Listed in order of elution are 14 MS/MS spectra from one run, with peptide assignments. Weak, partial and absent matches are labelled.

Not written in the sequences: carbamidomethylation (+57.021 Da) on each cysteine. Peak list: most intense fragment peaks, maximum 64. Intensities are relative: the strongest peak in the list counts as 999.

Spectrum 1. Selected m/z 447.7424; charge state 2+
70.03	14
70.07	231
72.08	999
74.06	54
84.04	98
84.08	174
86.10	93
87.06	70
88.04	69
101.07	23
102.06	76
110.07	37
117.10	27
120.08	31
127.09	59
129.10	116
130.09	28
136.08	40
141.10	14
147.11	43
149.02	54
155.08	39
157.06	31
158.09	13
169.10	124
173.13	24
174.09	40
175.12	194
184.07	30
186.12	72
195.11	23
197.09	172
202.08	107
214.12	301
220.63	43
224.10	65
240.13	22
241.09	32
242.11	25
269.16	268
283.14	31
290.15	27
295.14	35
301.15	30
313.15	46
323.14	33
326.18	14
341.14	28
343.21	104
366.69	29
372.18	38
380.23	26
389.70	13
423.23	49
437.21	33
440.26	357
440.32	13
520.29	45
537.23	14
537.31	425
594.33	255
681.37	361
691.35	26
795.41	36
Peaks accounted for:
mz,ion
175.12,y1 +R
343.21,y3 +PA
440.26,y4 +P
220.63,y4^2
537.31,y5 +P
269.16,y5^2
594.33,y6 +G
681.37,y7 +S
795.41,y8 +N
214.12,b2 +VN
301.15,b3 +S
158.09,y1-NH3
326.18,y3-NH3
423.23,y4-NH3
520.29,y5-NH3
197.09,b2-NH3
283.14,b3-H2O
341.14,b4-NH3
186.12,a2
127.09,int GP-CO
141.10,int PA-CO
155.08,int GP
169.10,int PA
174.09,int NS-CO
184.07,int NS-H2O
195.11,int PP
202.08,int NS
224.10,int SGP-H2O
242.11,int SGP
70.07,Imm-P
72.08,Imm-V
87.06,Imm-N
First choice: VNSGPPPAR - 0.99
Calculated mass: 893.4719 Da

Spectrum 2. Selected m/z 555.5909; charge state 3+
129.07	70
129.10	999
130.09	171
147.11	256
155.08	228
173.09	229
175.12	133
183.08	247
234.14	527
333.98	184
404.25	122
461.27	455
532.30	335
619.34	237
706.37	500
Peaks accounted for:
mz,ion
147.11,y1 +K
234.14,y2 +S
404.25,y4 +GI
461.27,y5 +G
532.30,y6 +A
619.34,y7 +S
706.37,y8 +S
129.10,y1-H2O
130.09,y1-NH3
183.08,b2-H2O
173.09,a2
129.07,int AG
First choice: EAEEKNEESSAGGISK - 0.90
Calculated mass: 1663.7537 Da

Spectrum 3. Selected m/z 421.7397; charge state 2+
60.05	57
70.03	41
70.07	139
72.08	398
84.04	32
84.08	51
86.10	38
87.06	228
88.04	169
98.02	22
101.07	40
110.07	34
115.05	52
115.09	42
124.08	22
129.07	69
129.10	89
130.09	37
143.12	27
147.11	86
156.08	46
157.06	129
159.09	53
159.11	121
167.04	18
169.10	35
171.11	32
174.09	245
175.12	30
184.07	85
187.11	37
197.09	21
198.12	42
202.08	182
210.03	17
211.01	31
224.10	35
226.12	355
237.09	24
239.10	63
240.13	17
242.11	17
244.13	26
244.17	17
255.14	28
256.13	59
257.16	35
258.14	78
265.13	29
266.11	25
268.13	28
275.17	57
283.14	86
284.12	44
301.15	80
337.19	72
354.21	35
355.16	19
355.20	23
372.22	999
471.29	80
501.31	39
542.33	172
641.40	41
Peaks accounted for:
mz,ion
147.11,y1 +K
275.17,y2 +Q
372.22,y3 +P
471.29,y4 +V
542.33,y5 +A
641.40,y6 +V
202.08,b2 +NS
301.15,b3 +V
129.10,y1-H2O
130.09,y1-NH3
257.16,y2-H2O
258.14,y2-NH3
354.21,y3-H2O
355.20,y3-NH3
184.07,b2-H2O
283.14,b3-H2O
284.12,b3-NH3
355.16,b4-NH3
87.06,a1
174.09,a2
143.12,int VA-CO
159.11,int SV-CO
169.10,int SV-H2O
171.11,int VA
187.11,int SV
198.12,int PQ-CO
226.12,int PQ
60.05,Imm-S
70.07,Imm-P
72.08,Imm-V
84.04,Imm-Q-NH3
84.08,Imm-K-NH3
101.07,Imm-Q
First choice: NSVAVPQK - 0.99
Calculated mass: 841.4658 Da

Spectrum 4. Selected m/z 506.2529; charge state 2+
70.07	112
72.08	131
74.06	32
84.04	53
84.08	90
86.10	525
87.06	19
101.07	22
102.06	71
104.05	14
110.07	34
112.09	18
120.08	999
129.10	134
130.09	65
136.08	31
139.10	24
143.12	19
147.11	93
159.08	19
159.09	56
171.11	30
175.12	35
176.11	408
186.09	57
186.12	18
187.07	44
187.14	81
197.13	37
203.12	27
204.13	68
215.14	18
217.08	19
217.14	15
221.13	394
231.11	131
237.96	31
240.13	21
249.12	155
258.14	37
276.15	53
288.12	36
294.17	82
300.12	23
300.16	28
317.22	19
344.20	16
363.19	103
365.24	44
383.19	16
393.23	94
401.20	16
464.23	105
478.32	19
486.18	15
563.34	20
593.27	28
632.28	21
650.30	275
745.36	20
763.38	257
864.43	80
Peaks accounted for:
mz,ion
147.11,y1 +K
276.15,y2 +E
363.19,y3 +S
464.23,y4 +T
650.30,y6 +GE
763.38,y7 +L
864.43,y8 +T
249.12,b2 +FT
129.10,y1-H2O
130.09,y1-NH3
258.14,y2-H2O
632.28,y6-H2O
745.36,y7-H2O
231.11,b2-H2O
344.20,b3-H2O
221.13,a2
143.12,int LG-CO
159.08,int GE-CO
171.11,int LG
187.07,int GE
187.14,int TL-CO
197.13,int TL-H2O
215.14,int TL
217.08,int SE
288.12,int GET
300.16,int LGE
401.20,int TLGE
74.06,Imm-T
84.04,Imm-E-H2O
84.08,Imm-K-NH3
86.10,Imm-L/I
102.06,Imm-E
120.08,Imm-F
First choice: FTLGETSEK - 0.99
Calculated mass: 1010.4920 Da

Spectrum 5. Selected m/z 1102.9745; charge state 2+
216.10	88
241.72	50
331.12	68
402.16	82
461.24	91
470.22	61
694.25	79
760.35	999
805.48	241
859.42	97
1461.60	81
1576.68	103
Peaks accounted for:
mz,ion
461.24,y4
760.35,y7 +PSD
859.42,y8 +V
402.16,b4
216.10,int TN
First choice: ADTNLDGGGEATEDVPSDNAEK - 0.60

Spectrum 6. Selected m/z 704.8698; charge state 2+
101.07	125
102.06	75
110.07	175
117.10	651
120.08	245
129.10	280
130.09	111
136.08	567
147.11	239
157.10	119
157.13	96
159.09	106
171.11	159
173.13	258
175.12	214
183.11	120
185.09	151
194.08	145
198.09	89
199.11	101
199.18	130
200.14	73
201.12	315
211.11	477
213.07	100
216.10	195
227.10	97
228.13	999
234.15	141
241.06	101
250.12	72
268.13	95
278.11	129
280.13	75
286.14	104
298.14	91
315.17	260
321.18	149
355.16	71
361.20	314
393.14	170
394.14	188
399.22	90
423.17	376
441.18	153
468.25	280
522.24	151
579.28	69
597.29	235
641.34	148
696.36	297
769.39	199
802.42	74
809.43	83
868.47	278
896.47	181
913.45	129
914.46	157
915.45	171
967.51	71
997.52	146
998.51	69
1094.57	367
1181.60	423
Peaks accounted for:
mz,ion
147.11,y1 +K
234.15,y2 +S
321.18,y3 +S
468.25,y4 +F
597.29,y5 +E
696.36,y6 +V
896.47,y8 +SL
997.52,y9 +T
1094.57,y10 +P
1181.60,y11 +S
228.13,b2 +VQ
315.17,b3 +S
129.10,y1-H2O
130.09,y1-NH3
579.28,y5-H2O
211.11,b2-NH3
298.14,b3-NH3
200.14,a2
268.13,int SPT-H2O
286.14,int SPT
399.22,int PTSL
101.07,Imm-Q
102.06,Imm-E
120.08,Imm-F
First choice: VQSPTSLVEFSSK - 0.99
Calculated mass: 1407.7246 Da

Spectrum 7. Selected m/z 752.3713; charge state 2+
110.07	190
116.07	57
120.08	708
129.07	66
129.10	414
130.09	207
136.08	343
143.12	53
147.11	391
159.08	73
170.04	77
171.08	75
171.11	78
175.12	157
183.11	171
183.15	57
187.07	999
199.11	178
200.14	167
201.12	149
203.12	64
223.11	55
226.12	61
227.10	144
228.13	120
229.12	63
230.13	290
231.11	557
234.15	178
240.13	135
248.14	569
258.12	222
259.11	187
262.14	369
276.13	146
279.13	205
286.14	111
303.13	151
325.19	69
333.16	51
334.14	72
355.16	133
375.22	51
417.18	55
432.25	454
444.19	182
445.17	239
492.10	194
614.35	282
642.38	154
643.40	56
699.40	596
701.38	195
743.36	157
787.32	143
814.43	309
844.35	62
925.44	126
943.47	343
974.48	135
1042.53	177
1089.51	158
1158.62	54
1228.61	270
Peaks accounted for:
mz,ion
147.11,y1 +K
262.14,y2 +D
375.22,y3 +L
432.25,y4 +G
642.38,y6 +PL
699.40,y7 +G
814.43,y8 +D
943.47,y9 +E
1042.53,y10 +V
1228.61,y12 +GE
276.13,b2 +QF
333.16,b3 +G
129.10,y1-H2O
130.09,y1-NH3
258.12,b2-H2O
259.11,b2-NH3
444.19,b4-H2O
445.17,b4-NH3
787.32,b7-H2O
844.35,b8-H2O
248.14,a2
743.36,precursor-H2O^2
143.12,int LG-CO
159.08,int GE-CO
171.11,int LG
187.07,int GE
201.12,int EV-CO
229.12,int EV
286.14,int GEV
325.19,int GPLG
334.14,int FGE
120.08,Imm-F
First choice: QFGEVEDGPLGLDK - 0.99
Calculated mass: 1502.7253 Da

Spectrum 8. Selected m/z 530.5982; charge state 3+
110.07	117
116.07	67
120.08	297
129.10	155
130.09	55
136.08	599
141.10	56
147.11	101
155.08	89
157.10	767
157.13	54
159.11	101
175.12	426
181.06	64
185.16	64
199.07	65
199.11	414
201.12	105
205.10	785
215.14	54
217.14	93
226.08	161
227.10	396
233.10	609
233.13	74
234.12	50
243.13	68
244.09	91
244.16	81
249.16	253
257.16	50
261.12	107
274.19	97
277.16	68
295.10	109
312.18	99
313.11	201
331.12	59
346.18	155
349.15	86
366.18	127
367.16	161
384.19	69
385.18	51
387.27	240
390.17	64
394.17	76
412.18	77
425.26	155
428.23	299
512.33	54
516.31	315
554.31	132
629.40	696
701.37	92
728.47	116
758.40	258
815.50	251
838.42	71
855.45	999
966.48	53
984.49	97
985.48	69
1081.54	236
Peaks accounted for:
mz,ion
175.12,y1 +R
312.18,y2 +H
425.26,y3 +L
554.31,y4 +E
701.37,y5 +F
758.40,y6 +G
855.45,y7 +P
428.23,y7^2
984.49,y8 +E
1081.54,y9 +P
233.10,b2 +TM
346.18,b3 +I
838.42,y7-NH3
966.48,y8-H2O
205.10,a2
155.08,int PG
199.11,int PE-CO
215.14,int EL-CO
227.10,int PE
233.13,int YP-CO
243.13,int EL
249.16,int IY-CO
261.12,int YP
277.16,int IY
390.17,int YPE
110.07,Imm-H
120.08,Imm-F
136.08,Imm-Y
First choice: TMIYPEPGFELHR - 0.99
Calculated mass: 1588.7708 Da

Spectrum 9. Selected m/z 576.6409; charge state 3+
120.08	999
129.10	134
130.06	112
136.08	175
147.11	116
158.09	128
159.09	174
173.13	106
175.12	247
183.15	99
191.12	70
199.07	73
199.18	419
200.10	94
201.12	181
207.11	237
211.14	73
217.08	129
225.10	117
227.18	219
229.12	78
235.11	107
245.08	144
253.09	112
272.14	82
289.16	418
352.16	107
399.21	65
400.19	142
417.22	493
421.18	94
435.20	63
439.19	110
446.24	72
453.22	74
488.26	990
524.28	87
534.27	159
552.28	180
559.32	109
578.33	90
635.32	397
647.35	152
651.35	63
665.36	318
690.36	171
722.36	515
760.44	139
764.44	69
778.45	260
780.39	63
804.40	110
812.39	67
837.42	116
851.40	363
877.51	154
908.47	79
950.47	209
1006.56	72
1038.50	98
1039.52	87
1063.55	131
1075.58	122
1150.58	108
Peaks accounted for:
mz,ion
175.12,y1 +R
289.16,y3 +GG
417.22,y4 +Q
488.26,y5 +A
635.32,y6 +F
722.36,y7 +S
851.40,y8 +E
950.47,y9 +V
1063.55,y10 +I
1150.58,y11 +S
227.18,b2 +IL
578.33,b5 +VDH
665.36,b6 +S
778.45,b7 +I
877.51,b8 +V
1006.56,b9 +E
158.09,y1-NH3
272.14,y3-NH3
399.21,y4-H2O
400.19,y4-NH3
647.35,b6-H2O
760.44,b7-H2O
1075.58,b10-H2O
199.18,a2
173.13,int SI-CO
199.07,int ES-H2O
200.10,int AQ
201.12,int SI
207.11,int SF-CO
217.08,int ES
225.10,int HS
229.12,int VE
235.11,int SF
253.09,int DH
352.16,int VDH
439.19,int VDHS
120.08,Imm-F
First choice: ILVDHSIVESFAQGGR - 0.99
Calculated mass: 1726.9002 Da

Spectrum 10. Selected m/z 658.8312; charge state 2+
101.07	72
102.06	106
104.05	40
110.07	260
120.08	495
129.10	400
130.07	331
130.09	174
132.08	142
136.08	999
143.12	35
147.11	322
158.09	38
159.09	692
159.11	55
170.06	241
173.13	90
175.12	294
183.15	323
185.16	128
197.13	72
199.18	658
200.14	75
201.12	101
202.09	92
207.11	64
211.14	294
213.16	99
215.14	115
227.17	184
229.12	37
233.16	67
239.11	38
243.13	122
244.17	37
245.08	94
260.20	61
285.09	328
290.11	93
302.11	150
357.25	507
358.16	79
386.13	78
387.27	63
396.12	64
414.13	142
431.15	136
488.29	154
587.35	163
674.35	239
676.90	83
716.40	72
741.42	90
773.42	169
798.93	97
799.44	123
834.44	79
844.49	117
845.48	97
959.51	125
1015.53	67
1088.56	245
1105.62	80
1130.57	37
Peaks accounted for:
mz,ion
147.11,y1 +K
260.20,y2 +L
357.25,y3 +P
488.29,y4 +M
674.35,y6 +GE
773.42,y7 +V
1015.53,y9 +EL
1130.57,y10 +D
302.11,b2 +WD
431.15,b3 +E
129.10,y1-H2O
130.09,y1-NH3
358.16,int DEL
102.06,Imm-E
104.05,Imm-M
159.09,Imm-W
First choice: WDELVGEMPLK - 0.99
Calculated mass: 1315.6482 Da
Probable second peptide in the scan: LIEDGSLAELVR, charge 2, m/z 657.87; its peaks: y1 175.12, b2 227.17, y3 387.27, y5 587.35, y8 844.49, y9 959.51, y10 1088.56

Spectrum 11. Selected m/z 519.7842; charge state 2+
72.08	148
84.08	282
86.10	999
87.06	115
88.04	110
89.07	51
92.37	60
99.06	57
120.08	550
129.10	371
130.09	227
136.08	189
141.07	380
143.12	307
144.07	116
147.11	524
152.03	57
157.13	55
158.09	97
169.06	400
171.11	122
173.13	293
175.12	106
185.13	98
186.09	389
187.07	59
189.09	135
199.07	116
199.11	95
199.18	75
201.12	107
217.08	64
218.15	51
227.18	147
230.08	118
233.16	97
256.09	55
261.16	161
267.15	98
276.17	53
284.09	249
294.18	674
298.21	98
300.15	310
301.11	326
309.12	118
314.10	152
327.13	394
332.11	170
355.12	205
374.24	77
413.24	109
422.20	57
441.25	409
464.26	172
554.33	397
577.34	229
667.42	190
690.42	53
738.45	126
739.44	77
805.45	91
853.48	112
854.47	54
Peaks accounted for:
mz,ion
147.11,y1 +K
294.18,y2 +F
441.25,y3 +F
554.33,y4 +L
667.42,y5 +I
738.45,y6 +A
853.48,y7 +D
186.09,b2 +AN
301.11,b3 +D
129.10,y1-H2O
130.09,y1-NH3
276.17,y2-H2O
169.06,b2-NH3
284.09,b3-NH3
355.12,b4-NH3
158.09,a2
157.13,int AI-CO
185.13,int AI
187.07,int DA
199.18,int IL-CO
227.18,int IL
230.08,int ND
233.16,int LF-CO
261.16,int LF
298.21,int AIL
300.15,int DAI
374.24,int ILF
413.24,int DAIL
84.08,Imm-K-NH3
86.10,Imm-L/I
87.06,Imm-N
88.04,Imm-D
120.08,Imm-F
First choice: ANDAILFFK - 0.99
Calculated mass: 1037.5546 Da

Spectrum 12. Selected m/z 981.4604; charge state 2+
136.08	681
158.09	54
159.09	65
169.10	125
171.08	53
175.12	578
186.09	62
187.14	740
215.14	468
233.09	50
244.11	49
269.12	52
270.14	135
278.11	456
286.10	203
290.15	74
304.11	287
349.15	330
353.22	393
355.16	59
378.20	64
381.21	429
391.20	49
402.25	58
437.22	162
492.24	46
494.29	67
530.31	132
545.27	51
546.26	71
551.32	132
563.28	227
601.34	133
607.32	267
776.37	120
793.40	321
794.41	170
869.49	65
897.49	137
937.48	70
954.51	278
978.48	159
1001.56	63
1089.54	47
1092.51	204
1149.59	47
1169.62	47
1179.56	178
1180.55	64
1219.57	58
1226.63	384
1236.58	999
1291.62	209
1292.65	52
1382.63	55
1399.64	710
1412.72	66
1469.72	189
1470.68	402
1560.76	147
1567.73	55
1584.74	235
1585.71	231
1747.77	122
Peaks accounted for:
mz,ion
175.12,y1 +R
290.15,y2 +D
437.22,y3 +F
607.32,y5 +GL
793.40,y6 +W
978.48,y8 +GQ
1092.51,y9 +N
1179.56,y10 +S
1236.58,y11 +G
1399.64,y12 +Y
1470.68,y13 +A
1584.74,y14 +N
1747.77,y15 +Y
215.14,b2 +TL
378.20,b3 +Y
492.24,b4 +N
563.28,b5 +A
158.09,y1-NH3
776.37,y6-NH3
1382.63,y12-NH3
545.27,b5-H2O
546.26,b5-NH3
187.14,a2
186.09,int NA
244.11,int WG
278.11,int YN
349.15,int YNA
391.20,int LYN
136.08,Imm-Y
159.09,Imm-W
First choice: TLYNAYGSNGQWGLFDR - 0.99
Calculated mass: 1960.9068 Da

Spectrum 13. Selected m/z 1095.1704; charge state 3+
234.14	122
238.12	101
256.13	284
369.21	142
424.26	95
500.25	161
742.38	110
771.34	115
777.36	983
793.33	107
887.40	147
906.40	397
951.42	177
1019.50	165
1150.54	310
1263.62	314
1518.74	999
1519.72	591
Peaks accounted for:
mz,ion
234.14,y2 +SK
777.36,y7
906.40,y8 +E
1019.50,y9 +I
1150.54,y10 +M
1263.62,y11 +L
1518.74,y14 +PGT
951.42,b8
887.40,b8-CH4SO
238.12,int PGT-H2O
256.13,int PGT
500.25,int PGTLM
First choice: LM[+15.9949]DYGFHAPTM[+15.9949]SWPVPGTLMIEPTESESK - 0.90
Calculated mass: 3282.4923 Da

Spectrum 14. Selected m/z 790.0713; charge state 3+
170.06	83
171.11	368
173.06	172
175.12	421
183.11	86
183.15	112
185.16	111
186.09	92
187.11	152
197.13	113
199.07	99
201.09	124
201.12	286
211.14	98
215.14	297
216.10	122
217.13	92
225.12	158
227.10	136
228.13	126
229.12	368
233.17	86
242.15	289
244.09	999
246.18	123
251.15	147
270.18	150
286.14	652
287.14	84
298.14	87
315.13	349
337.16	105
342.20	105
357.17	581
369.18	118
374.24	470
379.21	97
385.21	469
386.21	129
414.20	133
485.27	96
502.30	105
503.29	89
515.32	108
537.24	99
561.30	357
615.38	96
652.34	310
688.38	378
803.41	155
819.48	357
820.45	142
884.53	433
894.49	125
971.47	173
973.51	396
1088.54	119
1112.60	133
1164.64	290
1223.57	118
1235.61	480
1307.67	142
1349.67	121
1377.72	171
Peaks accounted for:
mz,ion
246.18,y2 +VK
374.24,y4 +GA
502.30,y5 +Q
688.38,y6 +W
803.41,y7 +D
973.51,y9 +GL
1088.54,y10 +D
1235.61,y11 +F
270.18,b3 +VGL
385.21,b4 +D
485.27,y5-NH3
228.13,int GAV
286.14,int GLD
337.16,int AQH
379.21,int QHL
First choice: VGLDVAEAQHLFDGLDWQGAVK - 0.90
Calculated mass: 2367.1859 Da

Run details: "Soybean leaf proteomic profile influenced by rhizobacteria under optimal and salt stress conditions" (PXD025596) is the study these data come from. The sample was taken from Glycine max. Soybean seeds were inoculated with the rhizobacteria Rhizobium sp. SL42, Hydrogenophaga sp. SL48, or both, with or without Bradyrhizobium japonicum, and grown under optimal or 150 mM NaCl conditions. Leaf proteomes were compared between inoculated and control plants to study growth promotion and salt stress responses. Sample details: material: leaf; setting: growth chamber, vermiculite; time: 28 days after planting. Proteolysis: trypsin. The instrument was Q Exactive HF.